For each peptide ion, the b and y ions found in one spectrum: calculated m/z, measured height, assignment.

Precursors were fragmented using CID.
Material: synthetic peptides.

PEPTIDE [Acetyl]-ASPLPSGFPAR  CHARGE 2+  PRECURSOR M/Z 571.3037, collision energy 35
175.12 3 y1
201.09 3 b2
298.14 10 b3
343.21 16 y3
366.20 4 y7 2+
411.22 19 b4
422.74 2 y8 2+
471.26 100 y9 2+
490.28 2 y4
508.28 2 b5
514.78 27 y10 2+
547.30 7 y5
595.31 1 b6
634.33 4 y6
652.33 3 b7
731.38 67 y7
799.40 13 b8
844.47 1 y8
941.52 4 y9
967.49 2 b10

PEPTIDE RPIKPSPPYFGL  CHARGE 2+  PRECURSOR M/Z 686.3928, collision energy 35
254.16 8 b2
336.19 4 y3
367.25 13 b3
388.74 1 b7 2+
437.27 2 b8 2+
495.34 42 b4
499.26 2 y4
518.80 45 b9 2+
559.82 1 y10 2+
592.39 100 b5
596.31 11 y5
608.34 3 y11 2+
620.85 62 b11 2+
679.42 4 b6
693.36 53 y6
776.48 6 b7
780.39 3 y7
873.53 6 b8
877.45 19 y8
1005.54 9 y9
1036.59 16 b9
1118.62 5 y10
1183.66 3 b10
1215.68 8 y11

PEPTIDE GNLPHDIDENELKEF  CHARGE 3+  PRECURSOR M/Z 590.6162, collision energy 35
172.07 3 b2
285.16 6 b3
295.13 3 y2
374.19 2 b7 2+
382.21 1 b4
390.20 9 y6 2+
423.22 21 y3
431.71 6 b8 2+
454.72 4 y7 2+
496.23 11 b9 2+
512.24 6 y8 2+
519.27 5 b5
536.31 67 y4
553.25 15 b10 2+
568.78 22 y9 2+
617.77 39 b11 2+
626.29 1 y10 2+
634.29 3 b6
665.35 26 y5
674.31 11 b12 2+
694.82 2 y11 2+
738.36 19 b13 2+
743.35 58 y12 2+
747.38 7 b7
779.39 15 y6
799.89 24 y13 2+
802.88 100 b14 2+
862.41 10 b8
908.44 2 y7
991.45 9 b9
1023.46 1 y8
1347.62 3 b12

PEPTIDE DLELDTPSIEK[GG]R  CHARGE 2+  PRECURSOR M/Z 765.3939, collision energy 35
229.12 5 b2
358.16 24 b3
417.26 12 y2
422.24 5 y6 2+
471.24 11 b4
472.76 5 y7 2+
530.28 2 y8 2+
546.30 17 y3
586.27 19 b5
651.34 13 y10 2+
659.38 6 y4
687.32 34 b6
707.88 12 y11 2+
746.42 6 y5
843.47 100 y6
944.52 39 y7
984.49 3 b9
1059.54 38 y8
1113.53 3 b10
1172.63 12 y9
1301.67 2 y10
1355.67 3 b11

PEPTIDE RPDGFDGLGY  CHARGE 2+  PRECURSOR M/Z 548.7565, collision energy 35
182.08 30 y1
239.10 54 y2
254.16 5 b2
352.19 3 y3
369.19 2 b3
373.17 3 b7 2+
409.21 5 y4
426.21 1 b4
429.71 14 b8 2+
458.22 35 b9 2+
524.24 5 y5
573.28 7 b5
671.30 3 y6
688.30 10 b6
728.33 1 y7
745.33 11 b7
843.35 4 y8
858.41 100 b8
915.43 53 b9